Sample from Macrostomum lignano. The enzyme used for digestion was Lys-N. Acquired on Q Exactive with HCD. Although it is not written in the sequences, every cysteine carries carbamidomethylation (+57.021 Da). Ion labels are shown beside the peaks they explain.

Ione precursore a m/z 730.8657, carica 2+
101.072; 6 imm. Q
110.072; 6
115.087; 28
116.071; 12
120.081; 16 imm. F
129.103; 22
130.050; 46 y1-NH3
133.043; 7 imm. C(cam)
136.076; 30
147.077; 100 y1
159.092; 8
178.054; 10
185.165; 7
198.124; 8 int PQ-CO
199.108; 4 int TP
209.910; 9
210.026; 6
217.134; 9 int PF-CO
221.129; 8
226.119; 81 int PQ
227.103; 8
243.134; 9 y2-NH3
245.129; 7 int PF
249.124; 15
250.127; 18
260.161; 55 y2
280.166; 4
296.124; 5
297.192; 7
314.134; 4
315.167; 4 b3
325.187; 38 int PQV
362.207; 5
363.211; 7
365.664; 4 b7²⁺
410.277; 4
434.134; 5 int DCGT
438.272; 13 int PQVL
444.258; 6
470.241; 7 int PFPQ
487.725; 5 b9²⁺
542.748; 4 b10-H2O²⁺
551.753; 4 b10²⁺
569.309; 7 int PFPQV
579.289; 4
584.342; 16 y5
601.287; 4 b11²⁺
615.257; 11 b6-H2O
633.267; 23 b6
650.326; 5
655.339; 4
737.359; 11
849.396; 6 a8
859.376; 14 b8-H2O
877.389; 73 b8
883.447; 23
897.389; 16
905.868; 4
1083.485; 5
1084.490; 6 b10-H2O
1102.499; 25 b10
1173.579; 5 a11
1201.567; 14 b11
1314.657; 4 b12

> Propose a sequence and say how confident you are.
KADCGTPFPQVLQ
Assignment confidence: 0.99

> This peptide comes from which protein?
Fructose-bisphosphate aldolase (A0A1I8GQU2), residues 87 to 99.

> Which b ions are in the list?
b3, b6, b7, b8, b9, b10, b11 and b12.